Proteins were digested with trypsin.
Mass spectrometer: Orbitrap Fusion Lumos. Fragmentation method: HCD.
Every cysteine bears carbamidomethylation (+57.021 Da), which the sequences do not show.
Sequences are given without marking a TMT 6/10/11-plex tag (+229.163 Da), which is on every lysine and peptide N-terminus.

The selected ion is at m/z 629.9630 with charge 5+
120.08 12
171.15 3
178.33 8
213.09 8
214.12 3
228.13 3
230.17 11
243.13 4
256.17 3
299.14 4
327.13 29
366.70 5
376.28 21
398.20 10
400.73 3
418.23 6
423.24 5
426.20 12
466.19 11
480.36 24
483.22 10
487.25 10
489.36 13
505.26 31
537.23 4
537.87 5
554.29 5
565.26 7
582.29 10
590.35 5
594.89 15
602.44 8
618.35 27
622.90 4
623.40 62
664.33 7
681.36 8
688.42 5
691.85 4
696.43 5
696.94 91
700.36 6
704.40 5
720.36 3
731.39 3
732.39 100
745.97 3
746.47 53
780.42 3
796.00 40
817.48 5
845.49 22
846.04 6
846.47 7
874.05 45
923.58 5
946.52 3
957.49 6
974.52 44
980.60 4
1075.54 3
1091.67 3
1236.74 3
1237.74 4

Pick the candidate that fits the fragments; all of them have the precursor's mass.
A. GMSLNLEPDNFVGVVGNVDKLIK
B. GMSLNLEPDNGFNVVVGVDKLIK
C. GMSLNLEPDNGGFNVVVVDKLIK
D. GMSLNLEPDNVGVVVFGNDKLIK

Answer: D (GMSLNLEPDNVGVVVFGNDKLIK). For the b and y ions, the match counts are 13 for A, 13 for B, 13 for C and 18 for D.

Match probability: 0.99
Annotation: immonium F (120.08); PD internal (213.09); NV internal (214.12); LN internal (228.13); tag ion (230.17); LE internal (243.13); VGV internal (256.17); PDN internal (327.13); y1 (376.28); b2 (418.23); PDNV internal (426.20); y4(2+) (480.36); PDNVG internal (483.22); b3-H2O (487.25); y2 (489.36); b3 (505.26); y5(2+) (537.87); PDNVGV internal (582.29); a4 (590.35); y6(2+) (594.89); y3 (602.44); b4 (618.35); y7(2+) (623.40); y8-NH3(2+) (688.42); y8(2+) (696.94); a5 (704.40); b5 (732.39); y9(2+) (746.47); y10(2+) (796.00); y12(2+) (874.05); y13(2+) (923.58); a7 (946.52); b7-NH3 (957.49); b7 (974.52); y14(2+) (980.60)